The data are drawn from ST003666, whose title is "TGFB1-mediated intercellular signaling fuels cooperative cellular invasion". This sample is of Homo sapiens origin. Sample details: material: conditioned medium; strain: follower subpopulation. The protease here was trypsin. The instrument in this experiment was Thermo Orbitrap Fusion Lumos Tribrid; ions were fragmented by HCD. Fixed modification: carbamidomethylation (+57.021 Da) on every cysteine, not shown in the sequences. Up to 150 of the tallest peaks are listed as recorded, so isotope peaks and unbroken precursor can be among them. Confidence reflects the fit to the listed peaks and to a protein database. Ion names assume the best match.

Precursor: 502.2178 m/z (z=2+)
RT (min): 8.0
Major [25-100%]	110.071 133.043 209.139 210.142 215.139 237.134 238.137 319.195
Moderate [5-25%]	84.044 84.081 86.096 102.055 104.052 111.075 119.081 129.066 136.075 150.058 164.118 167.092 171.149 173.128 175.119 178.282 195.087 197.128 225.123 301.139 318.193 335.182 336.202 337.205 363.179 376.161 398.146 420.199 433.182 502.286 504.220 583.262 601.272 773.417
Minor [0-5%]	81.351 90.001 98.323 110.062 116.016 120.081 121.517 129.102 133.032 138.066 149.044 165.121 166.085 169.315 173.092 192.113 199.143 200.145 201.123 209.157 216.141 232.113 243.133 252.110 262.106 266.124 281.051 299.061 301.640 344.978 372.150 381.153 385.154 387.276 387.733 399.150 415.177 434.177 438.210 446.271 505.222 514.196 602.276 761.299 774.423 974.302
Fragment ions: 110.071 [immonium H], 133.043 [immonium C(cam)], 215.139 [a2], 86.096 [immonium L/I], 601.272 [y6], 376.161 [y3], 504.220 [y5], 363.179 [internal PAGH], 111.075 [immonium H 13C], 433.182 [y4], 84.044 [immonium E-H2O], 420.199 [internal PAGHG], 102.055 [a1], 225.123 [b2-H2O], 301.139 [y6^2], 136.075 [immonium Y], 266.124 [internal AGH], 761.299 [y7], 602.276 [y6 13C], 385.154 [b3-H2O], 505.222 [y5 13C], 243.133 [b2], 301.640 [y6^2 13C], 381.153 [y7^2], 216.141 [a2 13C], 252.110 [internal GHG]
Proposed peptide: EICPAGHGY (probable, 85%)
Elemental formula: C43H62N12O14S
Matched intensity: 34%
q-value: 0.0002
Source protein: Latent-transforming growth factor beta-binding protein 2 (LTBP2, Q14767)
Species: Homo sapiens
Cleavage: one end was not made by the enzyme
Residues the ladder does not order: E1-I2, H7-Y9